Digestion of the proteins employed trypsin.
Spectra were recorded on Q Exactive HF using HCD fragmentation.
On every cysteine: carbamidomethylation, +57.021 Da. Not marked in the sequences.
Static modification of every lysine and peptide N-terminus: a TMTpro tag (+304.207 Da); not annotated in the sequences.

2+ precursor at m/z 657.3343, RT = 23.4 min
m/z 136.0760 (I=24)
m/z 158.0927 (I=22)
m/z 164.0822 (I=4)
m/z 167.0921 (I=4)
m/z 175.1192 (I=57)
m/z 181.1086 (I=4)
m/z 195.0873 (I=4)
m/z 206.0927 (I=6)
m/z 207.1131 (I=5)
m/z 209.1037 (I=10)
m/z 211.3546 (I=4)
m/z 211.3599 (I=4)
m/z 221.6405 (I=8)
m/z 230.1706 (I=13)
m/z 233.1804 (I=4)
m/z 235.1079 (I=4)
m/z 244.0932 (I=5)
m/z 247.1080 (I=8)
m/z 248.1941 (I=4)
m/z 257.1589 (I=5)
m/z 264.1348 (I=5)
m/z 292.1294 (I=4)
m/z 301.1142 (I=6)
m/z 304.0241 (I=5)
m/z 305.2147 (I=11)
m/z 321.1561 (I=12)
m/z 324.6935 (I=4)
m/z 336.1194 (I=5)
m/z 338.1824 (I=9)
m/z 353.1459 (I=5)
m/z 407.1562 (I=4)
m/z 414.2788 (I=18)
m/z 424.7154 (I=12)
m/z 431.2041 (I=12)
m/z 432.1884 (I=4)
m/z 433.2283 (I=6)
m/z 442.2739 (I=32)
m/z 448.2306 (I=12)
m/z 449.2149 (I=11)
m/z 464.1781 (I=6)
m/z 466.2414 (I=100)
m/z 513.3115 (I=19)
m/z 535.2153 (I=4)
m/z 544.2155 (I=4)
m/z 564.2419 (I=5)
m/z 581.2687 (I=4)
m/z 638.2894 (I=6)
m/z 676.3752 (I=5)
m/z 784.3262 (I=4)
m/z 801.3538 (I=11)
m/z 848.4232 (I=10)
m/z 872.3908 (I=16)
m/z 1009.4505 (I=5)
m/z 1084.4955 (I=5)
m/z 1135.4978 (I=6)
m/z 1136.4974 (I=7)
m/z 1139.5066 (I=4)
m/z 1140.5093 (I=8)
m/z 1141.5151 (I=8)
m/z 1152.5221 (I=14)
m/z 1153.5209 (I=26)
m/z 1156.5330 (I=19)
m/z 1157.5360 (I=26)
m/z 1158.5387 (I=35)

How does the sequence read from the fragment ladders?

Precursor: m/z 657.3343; charge: 2+; neutral mass: 1312.654 Da.

From a start of water plus a proton (19.018), the y ions read from the C-terminal end:
y1 175.1192: +156.1014 = R
y2 338.1824: +163.0632 = Y
y3 466.2414: +128.0590 = Q
y4 581.2687: +115.0273 = D
y5 638.2894: +57.0207 = G
y6 801.3538: +163.0644 = Y
y7 872.3908: +71.0370 = A
From the last y ion to the intact peptide (MH+): 441.27 = H with the terminal +304.21

Here is the b series, read from the N-terminus and starting from a proton (1.007):
b1 442.2739: +441.2666 = H with the terminal +304.21
b2 513.3115: +71.0376 = A
b3 676.3752: +163.0637 = Y
b5 848.4232: +172.0480 = a gap (could be D + G, in either order)
Whole peptide (MH+, less water) minus the last b ion: 447.23 = a stretch of undetermined residues

Matched peptide: HAYGDQYR. Calculated mass: 1312.648 Da.

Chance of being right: 0.99
Ions assigned: y(1) +R = 175.1192 | y(2) +Y = 338.1824 | y(3) +Q = 466.2414 | y(4) +D = 581.2687 | y(5) +G = 638.2894 | y(6) +Y = 801.3538 | y(7) +A = 872.3908 | b(1) +H = 442.2739 | b(2) +A = 513.3115 | b(3) +Y = 676.3752 | b(5) +GD = 848.4232 | b(5) 2+ = 424.7154 | y(1)-NH3 = 158.0927 | y(2)-NH3 = 321.1561 | y(3)-H2O = 448.2306 | y(3)-NH3 = 449.2149 | y(4)-NH3 = 564.2419 | y(6)-NH3 = 784.3262 | a(1) = 414.2788 | int AY-CO = 207.1131 | int AY = 235.1079 | int DQ = 244.0932 | int QY-CO = 264.1348 | int QY = 292.1294 | int GDQ = 301.1142 | int YGD = 336.1194 | int DQY = 407.1562 | int YGDQ = 464.1781 | immonium Y = 136.0760 | cleaved tag = 305.2147